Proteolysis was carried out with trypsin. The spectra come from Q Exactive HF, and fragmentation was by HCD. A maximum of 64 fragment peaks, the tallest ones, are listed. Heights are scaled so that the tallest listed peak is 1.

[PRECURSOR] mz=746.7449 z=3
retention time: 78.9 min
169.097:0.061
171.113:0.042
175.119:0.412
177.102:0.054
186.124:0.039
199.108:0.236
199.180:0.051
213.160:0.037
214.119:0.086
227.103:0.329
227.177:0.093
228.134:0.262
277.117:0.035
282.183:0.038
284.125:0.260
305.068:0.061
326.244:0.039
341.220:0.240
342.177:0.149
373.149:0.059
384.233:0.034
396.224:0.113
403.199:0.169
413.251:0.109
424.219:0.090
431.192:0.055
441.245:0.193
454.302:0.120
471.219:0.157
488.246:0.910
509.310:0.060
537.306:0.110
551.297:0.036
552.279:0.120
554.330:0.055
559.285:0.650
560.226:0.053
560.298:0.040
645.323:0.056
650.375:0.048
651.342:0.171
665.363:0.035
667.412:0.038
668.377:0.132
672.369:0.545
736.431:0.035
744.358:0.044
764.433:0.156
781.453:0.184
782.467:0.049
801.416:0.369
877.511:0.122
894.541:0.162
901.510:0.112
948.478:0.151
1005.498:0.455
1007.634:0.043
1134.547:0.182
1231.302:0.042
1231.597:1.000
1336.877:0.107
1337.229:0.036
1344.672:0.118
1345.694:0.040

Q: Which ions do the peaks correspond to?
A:
175.119	y1 +R
488.246	y4 +PTD
559.285	y5 +A
672.369	y6 +L
801.416	y7 +E
948.478	y8 +F
1005.498	y9 +G
1134.547	y10 +E
1231.597	y11 +P
1344.672	y12 +L
228.134	b3 +GGL
342.177	b4 +N
441.245	b5 +V
668.377	b8 +GAV
781.453	b9 +L
894.541	b10 +I
1007.634	b11 +L
471.219	y4-NH3
424.219	b5-NH3
551.297	b7-H2O
552.279	b7-NH3
651.342	b8-NH3
764.433	b9-NH3
877.511	b10-NH3
413.251	a5
169.097	internal AP
171.113	internal GL
186.124	internal NV-CO
199.108	internal PT
199.180	internal LI-CO
213.160	internal VL
214.119	internal NV
227.103	internal PE
227.177	internal LI
277.117	internal FE
282.183	internal LAP
284.125	internal PEG
326.244	internal VLI
341.220	internal GAVL
431.192	internal PEGF

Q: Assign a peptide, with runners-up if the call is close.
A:
1. GGLNVGAVLILPEGFELAPTDR, very high, 99%

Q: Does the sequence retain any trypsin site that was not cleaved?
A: None present.